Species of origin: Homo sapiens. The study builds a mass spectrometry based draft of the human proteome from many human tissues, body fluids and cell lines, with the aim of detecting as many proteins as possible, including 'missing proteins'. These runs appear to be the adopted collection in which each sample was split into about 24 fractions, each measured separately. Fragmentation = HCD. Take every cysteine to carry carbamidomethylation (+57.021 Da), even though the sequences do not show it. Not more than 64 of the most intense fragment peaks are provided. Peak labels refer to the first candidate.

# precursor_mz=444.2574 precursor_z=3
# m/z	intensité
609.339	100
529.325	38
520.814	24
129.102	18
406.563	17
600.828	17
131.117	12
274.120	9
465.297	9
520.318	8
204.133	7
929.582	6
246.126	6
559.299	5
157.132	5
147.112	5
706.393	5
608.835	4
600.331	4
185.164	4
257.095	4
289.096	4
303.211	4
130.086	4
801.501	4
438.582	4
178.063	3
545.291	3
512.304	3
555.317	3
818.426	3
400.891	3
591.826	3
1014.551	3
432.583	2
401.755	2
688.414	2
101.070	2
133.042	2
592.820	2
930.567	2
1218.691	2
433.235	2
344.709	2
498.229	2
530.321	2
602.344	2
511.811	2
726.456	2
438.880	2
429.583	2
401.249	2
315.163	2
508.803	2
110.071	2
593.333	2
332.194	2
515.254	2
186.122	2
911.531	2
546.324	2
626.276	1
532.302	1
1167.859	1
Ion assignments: 147.112 = y1, 204.133 = y2, 332.194 = y3, 433.235 = y4, 532.302 = y5, 688.414 = y6, 344.709 = y6^2+, 801.501 = y7, 401.249 = y7^2+, 929.582 = y8, 465.297 = y8^2+, 529.325 = y9^2+, 609.339 = y10^2+, 406.563 = y10^3+, 274.120 = b2, 129.102 = y1-18, 130.086 = y1-17, 186.122 = y2-18, 315.163 = y3-17, 520.318 = y9-18^2+, 520.814 = y9-17^2+, 600.331 = y10-18^2+, 600.828 = y10-17^2+, 555.317 = b9-18^2+, 246.126 = a2, 438.582 = precursor-17^3+, 289.096 = int(CQ), 101.070 = imm(Q), 133.042 = imm(C(cam))
Best hit: LCQKIRVTQGK (confidence 99%)
Modified residues: only the fixed ones; Molecular formula: C56H103N19O16S; Calculated monoisotopic mass: 1329.7551 Da; Error: -3.5 ppm; Share of listed intensity explained: 75%; Cleavages seen: 10 of 10; Species: Homo sapiens; Measured neutral mass: 1329.750 Da; Stretches of unproven order: none